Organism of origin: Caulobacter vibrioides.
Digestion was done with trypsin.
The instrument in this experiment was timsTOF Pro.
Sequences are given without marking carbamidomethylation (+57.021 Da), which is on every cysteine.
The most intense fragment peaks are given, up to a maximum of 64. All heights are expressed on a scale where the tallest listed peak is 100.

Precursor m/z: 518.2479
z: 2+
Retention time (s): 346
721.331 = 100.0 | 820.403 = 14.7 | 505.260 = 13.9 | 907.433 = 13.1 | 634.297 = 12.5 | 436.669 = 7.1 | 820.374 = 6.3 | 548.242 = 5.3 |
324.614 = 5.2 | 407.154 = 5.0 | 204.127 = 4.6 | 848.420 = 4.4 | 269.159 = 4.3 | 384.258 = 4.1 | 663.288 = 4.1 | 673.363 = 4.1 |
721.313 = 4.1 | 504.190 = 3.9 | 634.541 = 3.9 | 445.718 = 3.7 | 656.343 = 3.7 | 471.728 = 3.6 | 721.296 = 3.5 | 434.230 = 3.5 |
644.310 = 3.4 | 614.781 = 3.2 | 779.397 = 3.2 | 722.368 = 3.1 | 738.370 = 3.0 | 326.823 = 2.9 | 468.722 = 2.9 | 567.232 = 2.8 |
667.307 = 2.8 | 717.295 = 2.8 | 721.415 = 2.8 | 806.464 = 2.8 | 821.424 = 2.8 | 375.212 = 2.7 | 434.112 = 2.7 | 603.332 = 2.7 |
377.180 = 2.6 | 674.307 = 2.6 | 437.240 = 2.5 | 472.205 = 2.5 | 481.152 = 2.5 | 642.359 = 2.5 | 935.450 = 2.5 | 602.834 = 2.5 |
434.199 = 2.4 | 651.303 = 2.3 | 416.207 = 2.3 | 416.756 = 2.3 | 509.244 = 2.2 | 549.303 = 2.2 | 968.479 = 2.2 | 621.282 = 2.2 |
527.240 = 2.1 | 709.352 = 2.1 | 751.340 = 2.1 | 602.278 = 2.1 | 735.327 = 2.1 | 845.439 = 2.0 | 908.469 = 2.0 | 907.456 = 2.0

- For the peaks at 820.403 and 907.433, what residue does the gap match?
  The spacing of 87.030 matches serine (S), whose residue mass is 87.032.

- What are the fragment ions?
  434.230 (y4), 505.260 (y5), 634.297 (y6), 721.331 (y7), 820.403 (y8), 907.433 (y9), 602.278 (b7), 717.295 (b8), 416.207 (y4-H2O), 509.244 (precursor-H2O²⁺)

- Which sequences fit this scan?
  GASVSEADTAK
Est. probability: 99%

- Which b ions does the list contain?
  b7 and b8.